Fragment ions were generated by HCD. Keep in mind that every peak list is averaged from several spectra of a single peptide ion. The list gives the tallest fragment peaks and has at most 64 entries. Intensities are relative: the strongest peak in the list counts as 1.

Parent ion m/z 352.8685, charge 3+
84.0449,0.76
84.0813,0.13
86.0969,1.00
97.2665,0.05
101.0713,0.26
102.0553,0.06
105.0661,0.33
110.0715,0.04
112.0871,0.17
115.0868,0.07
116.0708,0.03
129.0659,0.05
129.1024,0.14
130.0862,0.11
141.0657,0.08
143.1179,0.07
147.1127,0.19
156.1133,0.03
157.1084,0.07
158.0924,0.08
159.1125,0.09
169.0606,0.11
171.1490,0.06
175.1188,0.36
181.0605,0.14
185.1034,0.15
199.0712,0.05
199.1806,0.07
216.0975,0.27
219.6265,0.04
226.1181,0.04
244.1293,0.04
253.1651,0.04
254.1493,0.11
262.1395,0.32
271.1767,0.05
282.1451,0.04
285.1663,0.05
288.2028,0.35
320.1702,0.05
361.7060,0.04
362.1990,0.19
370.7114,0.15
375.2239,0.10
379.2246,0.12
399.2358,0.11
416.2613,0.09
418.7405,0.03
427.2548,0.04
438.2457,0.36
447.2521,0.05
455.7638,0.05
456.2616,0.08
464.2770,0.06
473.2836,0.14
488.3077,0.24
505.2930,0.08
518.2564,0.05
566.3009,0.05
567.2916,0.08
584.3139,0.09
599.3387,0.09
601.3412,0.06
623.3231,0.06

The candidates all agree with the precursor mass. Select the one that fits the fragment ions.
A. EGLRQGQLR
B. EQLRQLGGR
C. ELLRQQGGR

EGLRQGQLR, listed as A. Matches among the b and y ions: 8 for A, 2 for B and 2 for C.

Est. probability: 0.99
Fragment matches:
- 175.12: y1 +R
- 288.20: y2 +L
- 416.26: y3 +Q
- 473.28: y4 +G
- 601.34: y5 +Q
- 379.22: y6^2+ +R
- 464.28: y8^2+ +GL
- 584.31: b5
- 157.11: y1-H2O
- 158.09: y1-NH3
- 271.18: y2-NH3
- 399.24: y3-NH3
- 370.71: y6-NH3^2+
- 427.25: y7-NH3^2+
- 455.76: y8-NH3^2+
- 169.06: b2-H2O
- 282.15: b3-H2O
- 438.25: b4-H2O
- 219.63: b4-H2O^2+
- 566.30: b5-H2O
- 567.29: b5-NH3
- 623.32: b6-H2O
- 102.06: a1
- 285.17: int RQ
- 84.04: imm(E-H2O)
- 86.10: imm(L/I)
- 101.07: imm(Q)
- 112.09: imm(R-NH3)